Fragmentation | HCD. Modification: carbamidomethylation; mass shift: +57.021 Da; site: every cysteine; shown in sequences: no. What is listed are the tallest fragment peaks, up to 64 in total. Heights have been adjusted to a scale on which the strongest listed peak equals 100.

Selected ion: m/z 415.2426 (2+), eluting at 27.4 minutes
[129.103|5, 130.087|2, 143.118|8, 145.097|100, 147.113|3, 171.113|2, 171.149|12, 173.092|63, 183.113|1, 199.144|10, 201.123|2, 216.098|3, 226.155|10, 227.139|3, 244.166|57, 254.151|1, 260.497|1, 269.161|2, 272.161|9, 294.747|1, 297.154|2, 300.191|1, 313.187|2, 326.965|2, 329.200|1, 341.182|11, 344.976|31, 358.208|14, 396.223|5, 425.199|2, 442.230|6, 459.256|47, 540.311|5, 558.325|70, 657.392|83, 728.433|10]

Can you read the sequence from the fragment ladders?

The uncharged mass of the precursor at m/z 415.2426 (2+) is 828.471 Da.

y series, reading in from the C-terminus, initial value water plus a proton (19.018):
y1 147.113: +128.095 = K
y2 244.166: +97.053 = P
y3 358.208: +114.042 = N
y4 459.256: +101.048 = T
y5 558.325: +99.069 = V
y6 657.392: +99.067 = V
y7 728.433: +71.041 = A
From the end of the y ladder to the whole peptide (MH+): 101.04 = T

b series, reading in from the N-terminus, initial value a proton (1.007):
b2 173.092: +172.085 = a gap that could be A + T
b3 272.161: +99.069 = V

The peptide TAVVTNPK is the match, with a theoretical mass of 828.471 Da.

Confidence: firm, 99%
Ions assigned: y1-H2O at 129.103 | y1-NH3 at 130.087 | internal AV-CO at 143.118 | a2 at 145.097 | y1 at 147.113 | internal AV at 171.113 | internal VV-CO at 171.149 | b2 at 173.092 | internal VT-H2O at 183.113 | internal VV at 199.144 | internal VT at 201.123 | internal TN at 216.098 | y2-H2O at 226.155 | y2-NH3 at 227.139 | y2 at 244.166 | b3-H2O at 254.151 | b3 at 272.161 | internal VVT at 300.191 | y6^2 at 329.200 | y3-NH3 at 341.182 | y3 at 358.208 | y4-NH3 at 442.230 | y4 at 459.256 | y5-H2O at 540.311 | y5 at 558.325 | y6 at 657.392 | y7 at 728.433